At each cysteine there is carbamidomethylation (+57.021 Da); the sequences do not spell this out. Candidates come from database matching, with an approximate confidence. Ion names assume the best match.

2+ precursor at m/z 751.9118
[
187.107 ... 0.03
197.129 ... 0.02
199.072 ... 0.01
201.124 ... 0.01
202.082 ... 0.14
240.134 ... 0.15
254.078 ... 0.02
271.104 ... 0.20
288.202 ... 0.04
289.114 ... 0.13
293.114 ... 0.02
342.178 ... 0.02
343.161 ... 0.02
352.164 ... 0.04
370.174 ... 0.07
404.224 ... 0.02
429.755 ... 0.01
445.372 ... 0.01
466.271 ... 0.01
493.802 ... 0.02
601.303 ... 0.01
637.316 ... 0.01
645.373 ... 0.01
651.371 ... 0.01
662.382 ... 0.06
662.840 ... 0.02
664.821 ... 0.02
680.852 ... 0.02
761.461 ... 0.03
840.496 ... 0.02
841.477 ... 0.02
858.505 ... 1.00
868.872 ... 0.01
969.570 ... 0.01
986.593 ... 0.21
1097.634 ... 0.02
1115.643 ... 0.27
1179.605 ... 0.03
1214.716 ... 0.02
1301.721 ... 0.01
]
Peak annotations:
662.38  y6
761.46  y7 +V
858.51  y8 +P
429.76  y8^2
986.59  y9 +K
493.80  y9^2
1115.64  y10 +E
1214.72  y11 +V
1301.72  y12 +S
651.37  y12^2
202.08  b2 +SN
289.11  b3 +S
840.50  y8-H2O
841.48  y8-NH3
969.57  y9-NH3
1097.63  y10-H2O
271.10  b3-H2O
370.17  b4-H2O
187.11  internal-SV
197.13  internal-PV
201.12  internal-SI
Candidate: SNSVEKPVSSILSR
Confidence: confident
Modifications: none
Theoretical neutral mass: 1501.8100 Da
Mass error: -0.6 ppm
Explained intensity: 82%
Cleavages seen: 7 of 13
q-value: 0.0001
From protein: Ena/VASP-like protein (EVL, Q9UI08)
Location: 329-342
Neutral mass: 1501.809 Da
Order not fixed by the main ion series: S1-N2, S9-R14

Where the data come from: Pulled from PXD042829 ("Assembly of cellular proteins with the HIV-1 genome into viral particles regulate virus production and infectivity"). Sample origin: Homo sapiens. Conditions of this sample: strain: SupT1; material: Flag immunoprecipitate from cell lysate. Protease used: trypsin. Instrument used: Q Exactive. Multiply charged fragments may be listed at their singly charged m/z, since the data were charge-deconvoluted.